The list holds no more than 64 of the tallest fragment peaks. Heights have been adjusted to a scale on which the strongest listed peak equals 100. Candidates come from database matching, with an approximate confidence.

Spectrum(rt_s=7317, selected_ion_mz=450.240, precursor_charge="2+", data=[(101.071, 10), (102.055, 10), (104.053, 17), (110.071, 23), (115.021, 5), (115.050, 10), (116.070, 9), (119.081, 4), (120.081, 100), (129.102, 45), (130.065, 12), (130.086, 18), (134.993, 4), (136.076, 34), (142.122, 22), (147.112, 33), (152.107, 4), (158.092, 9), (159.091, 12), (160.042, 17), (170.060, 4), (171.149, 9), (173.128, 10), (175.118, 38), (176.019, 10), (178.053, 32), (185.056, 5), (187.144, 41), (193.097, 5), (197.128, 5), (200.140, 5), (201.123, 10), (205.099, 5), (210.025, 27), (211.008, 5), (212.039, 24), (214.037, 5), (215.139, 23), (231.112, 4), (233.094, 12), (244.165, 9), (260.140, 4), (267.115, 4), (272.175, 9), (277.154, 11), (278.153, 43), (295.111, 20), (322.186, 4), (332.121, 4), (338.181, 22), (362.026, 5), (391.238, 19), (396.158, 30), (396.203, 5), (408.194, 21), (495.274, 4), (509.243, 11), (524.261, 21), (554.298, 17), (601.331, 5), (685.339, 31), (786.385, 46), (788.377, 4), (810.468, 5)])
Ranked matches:
1. ITMYLMK: almost certain, 99%
Molecular formula: C41H70N8O10S2 | Matched intensity: 42%
Annotated peaks: y1+ = 147.112, y2+ = 278.153, y3+ = 391.238, y4+ = 554.298, y5+ = 685.339, y6+ = 786.385, b2+ = 215.139, b4+ = 509.243, y1-H2O+ = 129.102, y1-NH3+ = 130.086, y2-H2O+ = 260.140, b2-H2O+ = 197.128, a2+ = 187.144, internal-TMY = 396.158, internal-MYL = 408.194, M immonium = 104.053, Y immonium = 136.076

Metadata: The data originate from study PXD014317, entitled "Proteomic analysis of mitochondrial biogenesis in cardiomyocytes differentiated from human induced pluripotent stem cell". The study covers Homo sapiens and Mus musculus. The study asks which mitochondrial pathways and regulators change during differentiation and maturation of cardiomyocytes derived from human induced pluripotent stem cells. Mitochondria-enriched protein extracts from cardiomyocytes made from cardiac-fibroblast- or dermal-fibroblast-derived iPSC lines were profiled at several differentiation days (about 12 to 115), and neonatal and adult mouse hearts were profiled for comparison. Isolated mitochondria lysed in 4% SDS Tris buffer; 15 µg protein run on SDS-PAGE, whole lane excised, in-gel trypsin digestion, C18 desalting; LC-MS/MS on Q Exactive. Recorded for this sample: material: heart; time: adult (90 days); extract: mitochondria-enriched protein extract. Digestion of the proteins employed trypsin. Tandem mass spectra were obtained on Q Exactive.